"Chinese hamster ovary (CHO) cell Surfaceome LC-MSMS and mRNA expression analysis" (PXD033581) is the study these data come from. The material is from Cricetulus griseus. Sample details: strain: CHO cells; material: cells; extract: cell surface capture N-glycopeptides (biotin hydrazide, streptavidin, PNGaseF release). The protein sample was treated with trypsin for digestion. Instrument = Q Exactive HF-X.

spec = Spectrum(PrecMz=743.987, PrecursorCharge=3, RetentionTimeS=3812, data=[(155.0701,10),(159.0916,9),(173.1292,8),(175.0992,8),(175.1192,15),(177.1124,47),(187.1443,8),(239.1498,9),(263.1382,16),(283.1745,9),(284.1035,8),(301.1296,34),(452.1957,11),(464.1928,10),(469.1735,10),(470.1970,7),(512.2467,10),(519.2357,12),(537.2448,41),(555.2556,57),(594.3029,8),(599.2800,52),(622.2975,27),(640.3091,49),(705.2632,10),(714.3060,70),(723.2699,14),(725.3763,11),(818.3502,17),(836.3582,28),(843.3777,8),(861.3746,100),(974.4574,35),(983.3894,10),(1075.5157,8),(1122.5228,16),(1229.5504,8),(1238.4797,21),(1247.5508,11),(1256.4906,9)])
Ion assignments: {"y1": 175.1192, "y4": 512.2467, "y5": 599.2800, "y6": 714.3060, "y7": 861.3746, "y8": 974.4574, "y9": 1075.5157, "y11": 1247.5508, "b2": 301.1296, "b3": 464.1928, "b6": 723.2699, "b7": 836.3582, "b8": 983.3894, "b11": 1256.4906, "y11-H2O": 1229.5504, "b6-H2O": 705.2632, "b7-H2O": 818.3502, "b11-H2O": 1238.4797}
Match: YHYN[Deamidated]GSLM[Oxidation]DGTLFDSSYSR (prob. 95%)
Elemental formula: C97H136N24O35S; Bond coverage: 12 of 18; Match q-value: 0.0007; Measured neutral mass: 2228.939 Da